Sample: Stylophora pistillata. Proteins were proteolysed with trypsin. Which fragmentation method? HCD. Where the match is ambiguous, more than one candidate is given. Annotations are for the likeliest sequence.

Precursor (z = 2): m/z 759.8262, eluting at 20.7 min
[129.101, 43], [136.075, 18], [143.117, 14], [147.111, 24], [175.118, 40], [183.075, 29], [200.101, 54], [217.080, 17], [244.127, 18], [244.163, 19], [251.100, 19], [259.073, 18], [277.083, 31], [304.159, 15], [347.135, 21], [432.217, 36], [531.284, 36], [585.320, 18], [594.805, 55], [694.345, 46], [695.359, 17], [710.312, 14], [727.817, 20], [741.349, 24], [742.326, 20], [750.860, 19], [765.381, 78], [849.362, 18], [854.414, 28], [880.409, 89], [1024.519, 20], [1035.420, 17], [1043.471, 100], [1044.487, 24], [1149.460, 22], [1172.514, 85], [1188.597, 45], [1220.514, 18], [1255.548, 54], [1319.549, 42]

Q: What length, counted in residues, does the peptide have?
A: It contains 12 residues.

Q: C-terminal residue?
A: Arginine, symbol R.

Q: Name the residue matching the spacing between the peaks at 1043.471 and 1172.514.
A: The gap equals 129.043 and corresponds to glutamate (E), which has a residue mass of 129.043.

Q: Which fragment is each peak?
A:
| m/z | ion |
|---|---|
| 175.118 | y1 |
| 304.159 | y2 |
| 432.217 | y3 |
| 531.284 | y4 |
| 694.345 | y5 |
| 765.381 | y6 |
| 880.409 | y7 |
| 1043.471 | y8 |
| 1172.514 | y9 |
| 1319.549 | y10 |
| 200.101 | b2 |
| 347.135 | b3 |
| 1255.548 | y10-CH4SO |
| 183.075 | b2-NH3 |
| 259.073 | int(M[Oxidation]E-H2O) |
| 277.083 | int(M[Oxidation]E) |
| 136.075 | imm Y |

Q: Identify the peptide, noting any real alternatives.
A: AQM[Oxidation]EYDAYVQER, probable, 90%

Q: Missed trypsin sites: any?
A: None present.

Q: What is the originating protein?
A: Enkurin (ENKUR, A0A2B4S7Y3), residues 177 to 188.

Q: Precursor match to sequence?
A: -5.1 ppm, based on a calculated m/z of 759.8301.

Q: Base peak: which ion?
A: The m/z 1043.471 peak is y8, meaning the last 8 residues (YDAYVQER), charge 1+.